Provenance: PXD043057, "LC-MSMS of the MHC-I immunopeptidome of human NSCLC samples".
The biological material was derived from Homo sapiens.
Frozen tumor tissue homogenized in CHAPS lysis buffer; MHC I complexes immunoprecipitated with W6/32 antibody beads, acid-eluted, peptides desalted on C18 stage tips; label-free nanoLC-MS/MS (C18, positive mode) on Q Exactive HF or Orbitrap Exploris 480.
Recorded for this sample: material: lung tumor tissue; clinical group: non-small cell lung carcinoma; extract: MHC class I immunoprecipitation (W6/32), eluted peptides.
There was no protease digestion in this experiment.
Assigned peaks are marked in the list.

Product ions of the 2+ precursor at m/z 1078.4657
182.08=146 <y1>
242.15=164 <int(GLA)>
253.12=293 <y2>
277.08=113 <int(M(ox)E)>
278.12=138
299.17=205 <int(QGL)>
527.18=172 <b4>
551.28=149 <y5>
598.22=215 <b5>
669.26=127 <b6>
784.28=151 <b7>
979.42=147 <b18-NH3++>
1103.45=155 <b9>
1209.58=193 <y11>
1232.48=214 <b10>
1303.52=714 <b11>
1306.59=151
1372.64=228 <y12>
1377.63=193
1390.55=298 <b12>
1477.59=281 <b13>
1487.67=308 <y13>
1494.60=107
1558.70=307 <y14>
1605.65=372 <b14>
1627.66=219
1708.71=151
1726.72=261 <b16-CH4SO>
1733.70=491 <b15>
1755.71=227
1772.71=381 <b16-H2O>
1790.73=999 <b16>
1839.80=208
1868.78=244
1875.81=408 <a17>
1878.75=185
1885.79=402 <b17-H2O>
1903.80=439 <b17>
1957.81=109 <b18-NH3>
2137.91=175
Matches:
- YSM(ox)EAADYREASSQQGLAY (99%)
Chemical formula: C91H134N24O35S
Precursor error: +0.2 ppm
Taxon: Homo sapiens
Order taken from the database: Y1-E4